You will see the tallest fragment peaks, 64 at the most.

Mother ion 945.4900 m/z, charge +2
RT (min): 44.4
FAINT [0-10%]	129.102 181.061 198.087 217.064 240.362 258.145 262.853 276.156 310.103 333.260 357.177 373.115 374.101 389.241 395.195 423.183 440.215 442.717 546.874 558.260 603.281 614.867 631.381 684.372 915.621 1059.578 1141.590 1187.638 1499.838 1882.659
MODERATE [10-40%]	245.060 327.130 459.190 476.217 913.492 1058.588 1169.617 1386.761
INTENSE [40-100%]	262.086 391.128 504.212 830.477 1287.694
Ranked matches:
1. M(+15.99)NEIVTQIDAQNKLEK: 99%
Chemical formula: C79H136N22O29S | Theoretical neutral mass: 1888.9564 Da | Error: +4.8 ppm | Backbone bonds with an ion: 9 of 15 | Stretches of unproven order: M1-N2, T6-Q7, I8-D9, A10-Q11, N12-K13, E15-K16
Ions assigned: y1-H2O at 129.102, b2-CH4SO at 198.087, b2-NH3 at 245.060, y2-H2O at 258.145, b2 at 262.086, y2 at 276.156, b3-CH4SO at 327.130, NEI internal at 357.177, b3-H2O at 373.115, b3-NH3 at 374.101, y3 at 389.241, b3 at 391.128, b4-CH4SO at 440.215, a4 at 476.217, b4 at 504.212, b5 at 603.281, y5 at 631.381, y7 at 830.477, precursor-CH4SO^2 at 913.492, y9 at 1058.588, y10-NH3 at 1169.617, y11 at 1287.694, y12 at 1386.761, y13 at 1499.838

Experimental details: Origin (species): Homo sapiens. Note that fragmentation was by HCD.